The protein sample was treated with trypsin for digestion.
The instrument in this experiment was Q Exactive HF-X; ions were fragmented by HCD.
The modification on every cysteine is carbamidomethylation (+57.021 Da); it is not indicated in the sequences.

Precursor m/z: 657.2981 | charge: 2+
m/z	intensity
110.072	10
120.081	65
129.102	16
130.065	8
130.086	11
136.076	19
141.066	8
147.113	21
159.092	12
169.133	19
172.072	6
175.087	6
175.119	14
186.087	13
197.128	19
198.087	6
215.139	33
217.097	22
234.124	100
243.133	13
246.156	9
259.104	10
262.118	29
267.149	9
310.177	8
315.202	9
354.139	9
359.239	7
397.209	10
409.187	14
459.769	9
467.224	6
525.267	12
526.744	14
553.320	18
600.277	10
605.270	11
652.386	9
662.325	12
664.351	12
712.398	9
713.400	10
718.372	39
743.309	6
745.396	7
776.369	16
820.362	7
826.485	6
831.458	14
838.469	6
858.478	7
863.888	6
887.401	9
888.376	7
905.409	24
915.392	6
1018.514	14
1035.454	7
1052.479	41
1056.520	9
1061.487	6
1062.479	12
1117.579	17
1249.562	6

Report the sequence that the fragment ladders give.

The precursor at m/z 657.2981, charge 2+, has a neutral mass of 1312.582 Da.

y ladder as read from the C-terminus, with water plus a proton (19.018) as the base:
y1 147.113: +128.095 = K
y2 310.177: +163.064 = Y
y3 397.209: +87.032 = S
y4 525.267: +128.058 = Q
y5 662.325: +137.058 = H
y6 776.369: +114.044 = N
y7 905.409: +129.040 = E
y8 1052.479: +147.070 = F
MH+ - last y ion: 261.11 = a gap that fits F + N (order open)

The b-ion series, read from the N-terminus, with a start of 1.007 (one proton):
b2 262.118: +261.111 = a gap that fits F + N (order open)
b3 409.187: +147.069 = F

Together the steps give {261.111}FENHQSYK, with each open stretch written as its mass.

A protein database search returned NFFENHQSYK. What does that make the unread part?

261.111 = NF (calculated 261.111)
The peptide's calculated mass is 1312.584 Da.

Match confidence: firm
Assigned peaks: 110.07 = imm(H), 120.08 = imm(F), 129.10 = y1-H2O, 130.09 = y1-NH3, 136.08 = imm(Y), 147.11 = y1, 234.12 = a2, 262.12 = b2, 310.18 = y2, 397.21 = y3, 409.19 = b3, 525.27 = y4, 526.74 = y8^2, 600.28 = y9^2, 662.33 = y5, 776.37 = y6, 887.40 = y7-H2O, 905.41 = y7, 1035.45 = y8-NH3, 1052.48 = y8